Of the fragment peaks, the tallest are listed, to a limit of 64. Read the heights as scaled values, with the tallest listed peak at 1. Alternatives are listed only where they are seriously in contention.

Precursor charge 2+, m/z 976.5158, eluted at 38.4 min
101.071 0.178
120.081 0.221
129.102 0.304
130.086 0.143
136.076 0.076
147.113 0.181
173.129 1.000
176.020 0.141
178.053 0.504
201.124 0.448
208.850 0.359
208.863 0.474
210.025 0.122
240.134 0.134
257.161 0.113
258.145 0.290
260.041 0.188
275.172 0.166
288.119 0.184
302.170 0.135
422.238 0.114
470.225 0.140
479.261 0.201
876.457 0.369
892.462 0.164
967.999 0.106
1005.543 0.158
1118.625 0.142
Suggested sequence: TVTGEAFQLIREQGFQK (99%)
Mods: none | Molecular formula: C87H138N24O27 | Share of listed intensity explained: 70% | Backbone bonds with an ion: 9 of 16 | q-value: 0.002 | Measured neutral mass: 1951.017 Da
Ions assigned:
101.071 0.178 = Imm-Q
120.081 0.221 = Imm-F
129.102 0.304 = y1-H2O
130.086 0.143 = y1-NH3
136.076 0.076 = ?
147.113 0.181 = y1
173.129 1.000 = a2
176.020 0.141 = ?
178.053 0.504 = ?
201.124 0.448 = b2
208.850 0.359 = ?
208.863 0.474 = ?
210.025 0.122 = ?
240.134 0.134 = ?
257.161 0.113 = y2-H2O
258.145 0.290 = y2-NH3
260.041 0.188 = ?
275.172 0.166 = y2
288.119 0.184 = internal TGE
302.170 0.135 = b3
422.238 0.114 = y3
470.225 0.140 = b5-H2O
479.261 0.201 = y4
876.457 0.369 = y15^2+
892.462 0.164 = y7
967.999 0.106 = p-NH3^2+
1005.543 0.158 = y8
1118.625 0.142 = y9

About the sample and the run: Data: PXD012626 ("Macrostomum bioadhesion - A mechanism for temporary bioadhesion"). The sample was obtained from Macrostomum lignano. Recorded for this sample: strain: DV1; material: adhesive footprints. The digestion used trypsin. Instrument and fragmentation method: Q Exactive, HCD.